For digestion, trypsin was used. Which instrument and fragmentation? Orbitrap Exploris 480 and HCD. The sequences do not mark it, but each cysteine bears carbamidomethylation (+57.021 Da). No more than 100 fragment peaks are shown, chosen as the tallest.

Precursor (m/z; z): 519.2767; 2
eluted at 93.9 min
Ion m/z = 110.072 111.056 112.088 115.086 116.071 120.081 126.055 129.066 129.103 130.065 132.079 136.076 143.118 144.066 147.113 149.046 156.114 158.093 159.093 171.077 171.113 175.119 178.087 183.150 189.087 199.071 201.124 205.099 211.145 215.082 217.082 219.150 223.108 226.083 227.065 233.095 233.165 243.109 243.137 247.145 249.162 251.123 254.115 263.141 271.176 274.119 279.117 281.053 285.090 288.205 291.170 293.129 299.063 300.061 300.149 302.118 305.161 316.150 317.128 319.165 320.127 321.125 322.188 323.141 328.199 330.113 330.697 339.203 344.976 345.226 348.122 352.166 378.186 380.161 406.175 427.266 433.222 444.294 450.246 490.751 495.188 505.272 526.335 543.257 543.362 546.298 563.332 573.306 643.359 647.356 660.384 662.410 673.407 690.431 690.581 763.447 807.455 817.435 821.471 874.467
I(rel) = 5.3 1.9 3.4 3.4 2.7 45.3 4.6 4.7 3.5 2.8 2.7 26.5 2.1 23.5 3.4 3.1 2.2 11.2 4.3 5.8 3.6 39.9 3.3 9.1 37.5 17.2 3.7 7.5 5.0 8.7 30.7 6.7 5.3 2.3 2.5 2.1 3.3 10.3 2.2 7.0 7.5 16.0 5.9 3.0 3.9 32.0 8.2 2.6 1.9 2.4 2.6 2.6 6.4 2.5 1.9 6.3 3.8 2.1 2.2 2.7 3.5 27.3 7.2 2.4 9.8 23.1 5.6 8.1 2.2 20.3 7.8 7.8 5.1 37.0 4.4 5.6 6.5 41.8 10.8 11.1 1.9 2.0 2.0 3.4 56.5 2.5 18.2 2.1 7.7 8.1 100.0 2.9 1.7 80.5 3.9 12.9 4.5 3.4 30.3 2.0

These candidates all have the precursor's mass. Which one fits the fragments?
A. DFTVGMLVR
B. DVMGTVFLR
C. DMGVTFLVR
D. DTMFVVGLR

Candidate D.

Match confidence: 99%
Assignments: [(175.119, "y1"), (288.205, "y2"), (345.226, "y3"), (444.294, "y4"), (543.362, "y5"), (690.431, "y6"), (821.471, "y7"), (217.082, "b2"), (348.122, "b3"), (495.188, "b4"), (158.093, "y1-NH3"), (271.176, "y2-NH3"), (328.199, "y3-NH3"), (427.266, "y4-NH3"), (526.335, "y5-NH3"), (673.407, "y6-NH3"), (199.071, "b2-H2O"), (330.113, "b3-H2O"), (189.087, "a2"), (320.127, "a3"), (143.118, "internal GL-CO"), (171.113, "internal GL"), (205.099, "internal TM-CO"), (219.150, "internal FV-CO"), (233.095, "internal TM"), (247.145, "internal FV"), (251.123, "internal MF-CO"), (279.117, "internal MF"), (378.186, "internal MFV"), (380.161, "internal TMF"), (112.088, "R-NH3 immonium"), (120.081, "F immonium")]